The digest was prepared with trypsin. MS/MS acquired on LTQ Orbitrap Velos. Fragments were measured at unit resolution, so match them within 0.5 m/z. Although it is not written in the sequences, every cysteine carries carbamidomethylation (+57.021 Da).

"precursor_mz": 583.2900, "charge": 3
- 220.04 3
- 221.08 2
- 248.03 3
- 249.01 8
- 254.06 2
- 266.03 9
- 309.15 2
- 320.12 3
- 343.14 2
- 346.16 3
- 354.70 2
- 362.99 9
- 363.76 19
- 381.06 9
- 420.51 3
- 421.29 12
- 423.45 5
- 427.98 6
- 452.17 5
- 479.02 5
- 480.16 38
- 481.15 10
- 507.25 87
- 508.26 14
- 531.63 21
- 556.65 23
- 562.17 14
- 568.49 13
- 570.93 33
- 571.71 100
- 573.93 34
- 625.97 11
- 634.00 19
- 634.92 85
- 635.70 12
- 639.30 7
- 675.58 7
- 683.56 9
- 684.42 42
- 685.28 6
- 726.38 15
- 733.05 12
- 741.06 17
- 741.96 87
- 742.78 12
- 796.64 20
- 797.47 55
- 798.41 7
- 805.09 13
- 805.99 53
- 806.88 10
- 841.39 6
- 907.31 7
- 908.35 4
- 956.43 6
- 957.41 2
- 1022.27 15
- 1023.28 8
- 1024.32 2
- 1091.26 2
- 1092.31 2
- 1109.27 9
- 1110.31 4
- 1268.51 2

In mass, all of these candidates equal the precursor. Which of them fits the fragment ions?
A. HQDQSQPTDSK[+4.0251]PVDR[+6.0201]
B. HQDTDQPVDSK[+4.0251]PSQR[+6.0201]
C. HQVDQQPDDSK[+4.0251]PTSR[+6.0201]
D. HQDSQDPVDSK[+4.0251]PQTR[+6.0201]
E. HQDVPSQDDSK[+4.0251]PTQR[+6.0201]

Option E, HQDVPSQDDSK[+4.0251]PTQR[+6.0201]. Matched b and y ions by option: 8 for A, 10 for B, 11 for C, 16 for D and 22 for E.

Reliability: confident, 99%
Fragment annotation: b2-H2O 248.03; b2-NH3 249.01; y4^2 254.06; b2 266.03; y2 309.15; y5^2 320.12; b3-H2O 362.99; y6^2 363.76; b3 381.06; y7^2 421.29; a4 452.17; y8^2 479.02; b4 480.16; b4 isotope 481.15; y4 507.25; y4 isotope 508.26; y11-H2O^2 625.97; y11^2 634.92; y5 639.30; y12^2 684.42; y6 726.38; y13-H2O^2 733.05; y13^2 741.96; y14^2 805.99; y7 841.39; b8 907.31; b8 isotope 908.35; y8 956.43; y8 isotope 957.41; b9 1022.27; b9 isotope 1023.28; b10 1109.27; b10 isotope 1110.31; y11 1268.51